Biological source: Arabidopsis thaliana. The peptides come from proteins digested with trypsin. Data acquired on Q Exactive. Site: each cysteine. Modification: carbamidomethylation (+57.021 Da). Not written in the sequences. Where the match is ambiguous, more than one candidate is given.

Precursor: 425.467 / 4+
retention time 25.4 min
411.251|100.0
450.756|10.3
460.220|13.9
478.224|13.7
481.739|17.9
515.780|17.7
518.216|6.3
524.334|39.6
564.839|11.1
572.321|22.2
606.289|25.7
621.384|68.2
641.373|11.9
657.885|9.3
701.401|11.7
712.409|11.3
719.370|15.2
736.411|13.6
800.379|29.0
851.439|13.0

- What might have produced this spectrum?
  DYKAQLEDDPIVHR, near certain

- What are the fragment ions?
  411.25 y3+
621.38 y5+
524.33 y4+
606.29 b5+
481.74 y8-H2O++
719.37 b6+
460.22 b4-H2O+
478.22 b4+
736.41 y6+
851.44 y7+

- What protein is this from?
  26S proteasome non-ATPase regulatory subunit 11 homolog (RPN6, Q9LP45), residues 304 to 317; it is shared, with other genes numbering 1.

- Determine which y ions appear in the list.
  y3, y4, y5, y6 and y7.

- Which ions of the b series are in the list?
  b4, b5 and b6.